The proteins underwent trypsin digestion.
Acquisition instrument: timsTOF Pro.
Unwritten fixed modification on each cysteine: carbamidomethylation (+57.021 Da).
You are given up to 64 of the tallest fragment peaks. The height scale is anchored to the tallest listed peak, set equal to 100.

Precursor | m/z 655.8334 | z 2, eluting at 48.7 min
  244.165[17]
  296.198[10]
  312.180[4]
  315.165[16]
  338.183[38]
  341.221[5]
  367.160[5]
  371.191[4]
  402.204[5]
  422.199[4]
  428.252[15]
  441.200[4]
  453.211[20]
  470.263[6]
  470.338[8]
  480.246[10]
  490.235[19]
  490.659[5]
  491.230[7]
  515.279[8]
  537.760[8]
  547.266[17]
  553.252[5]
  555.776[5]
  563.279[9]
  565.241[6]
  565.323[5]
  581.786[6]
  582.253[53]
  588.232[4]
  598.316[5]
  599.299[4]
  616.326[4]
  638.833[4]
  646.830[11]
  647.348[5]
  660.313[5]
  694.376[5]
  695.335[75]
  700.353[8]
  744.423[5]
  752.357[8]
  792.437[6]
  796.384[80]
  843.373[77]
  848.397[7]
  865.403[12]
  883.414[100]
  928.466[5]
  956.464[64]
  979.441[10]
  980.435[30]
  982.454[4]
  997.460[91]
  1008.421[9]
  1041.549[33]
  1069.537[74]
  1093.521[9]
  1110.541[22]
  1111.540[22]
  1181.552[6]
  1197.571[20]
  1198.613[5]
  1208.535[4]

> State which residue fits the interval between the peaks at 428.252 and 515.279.
The match is serine (S): gap 87.027, residue mass 87.032.

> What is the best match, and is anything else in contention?
LSLNSTIEDYR (confidence 99%)

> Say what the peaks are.
296.198 = b3-H2O, 315.165 = SLN internal, 338.183 = y2, 428.252 = b4, 453.211 = y3, 490.235 = y8-H2O(2+), 515.279 = b5, 547.266 = y9-NH3(2+), 555.776 = y9(2+), 582.253 = y4, 598.316 = b6-H2O, 599.299 = y10(2+), 616.326 = b6, 646.830 = precursor-H2O(2+), 695.335 = y5, 796.384 = y6, 865.403 = y7-H2O, 883.414 = y7, 956.464 = b9-NH3, 979.441 = y8-H2O, 980.435 = y8-NH3, 997.460 = y8, 1093.521 = y9-NH3, 1110.541 = y9, 1111.540 = y9 13C, 1197.571 = y10

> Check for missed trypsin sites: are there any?
No missed sites.

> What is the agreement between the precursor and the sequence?
+0.6 ppm, based on a calculated m/z of 655.8330.

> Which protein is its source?
Uncharacterized protein (EDS130_LOCUS13525, A0A814EYC4, Adineta ricciae), residues 1910 to 1920 (not unique: other genes encoding it, 8).

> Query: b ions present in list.
b4, b5 and b6.